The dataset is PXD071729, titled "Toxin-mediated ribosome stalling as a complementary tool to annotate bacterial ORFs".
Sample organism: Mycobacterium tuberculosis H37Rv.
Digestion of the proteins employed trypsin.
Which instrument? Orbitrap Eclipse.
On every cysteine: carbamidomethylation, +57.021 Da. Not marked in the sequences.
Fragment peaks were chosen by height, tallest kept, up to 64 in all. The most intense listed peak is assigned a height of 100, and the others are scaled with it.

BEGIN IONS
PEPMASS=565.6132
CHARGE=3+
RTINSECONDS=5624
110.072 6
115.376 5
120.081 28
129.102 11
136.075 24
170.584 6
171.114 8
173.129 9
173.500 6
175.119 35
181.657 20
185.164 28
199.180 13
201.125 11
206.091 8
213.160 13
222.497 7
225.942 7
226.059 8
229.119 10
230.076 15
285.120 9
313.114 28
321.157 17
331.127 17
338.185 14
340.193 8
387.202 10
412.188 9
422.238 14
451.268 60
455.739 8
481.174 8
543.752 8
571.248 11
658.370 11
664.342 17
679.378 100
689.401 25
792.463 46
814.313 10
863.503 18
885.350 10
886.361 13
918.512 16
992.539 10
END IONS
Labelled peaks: 175.119 = y1, 338.185 = y2, 451.268 = y3, 679.378 = y5, 340.193 = y5^2, 792.463 = y6, 863.503 = y7, 992.539 = y8, 230.076 = b2, 331.127 = b3, 321.157 = y2-NH3, 313.114 = b3-H2O, 412.188 = b4-H2O, 814.313 = b8-H2O, 885.350 = b9-H2O, 173.129 = TV-CO internal, 201.125 = TV internal, 229.119 = LD internal, 136.075 = imm Y
Putative peptide: DNTVGTDEALLDIYR (confidence 99%)
Mods: none
Elemental formula: C72H115N19O28
Theoretical neutral mass: 1693.8159 Da
Error: +1.1 ppm
Observed mass: 1693.818 Da